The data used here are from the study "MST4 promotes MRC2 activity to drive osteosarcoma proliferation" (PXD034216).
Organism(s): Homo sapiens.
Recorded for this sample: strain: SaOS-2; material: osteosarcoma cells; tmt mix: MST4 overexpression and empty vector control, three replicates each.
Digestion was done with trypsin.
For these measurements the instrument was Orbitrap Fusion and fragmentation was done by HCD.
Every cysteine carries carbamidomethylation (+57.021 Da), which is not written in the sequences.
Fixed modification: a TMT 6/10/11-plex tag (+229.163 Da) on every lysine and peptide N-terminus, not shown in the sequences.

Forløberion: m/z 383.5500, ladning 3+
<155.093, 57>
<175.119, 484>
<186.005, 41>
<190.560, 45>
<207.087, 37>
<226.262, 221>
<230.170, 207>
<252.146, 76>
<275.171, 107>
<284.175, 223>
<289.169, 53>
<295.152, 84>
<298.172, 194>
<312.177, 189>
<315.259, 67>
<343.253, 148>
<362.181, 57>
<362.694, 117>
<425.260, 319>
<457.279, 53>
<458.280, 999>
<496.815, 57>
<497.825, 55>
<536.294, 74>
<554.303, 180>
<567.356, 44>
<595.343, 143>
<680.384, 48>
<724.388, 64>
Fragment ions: {"y1": 175.119, "intact tag": 230.170, "b3-H2O^2": 289.169, "y2-NH3": 295.152, "b3^2": 298.172, "y2": 312.177, "a1": 315.259, "b1": 343.253, "b4^2": 362.694, "y3": 425.260, "b2": 458.280, "y4-H2O": 536.294, "y4": 554.303, "b3": 595.343}
Interpretation: IDHELHR, probability 0.99
PTMs: only the fixed ones
Intensity explained: 73%
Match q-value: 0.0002
Taxon: Homo sapiens
Precursor neutral mass: 1147.628 Da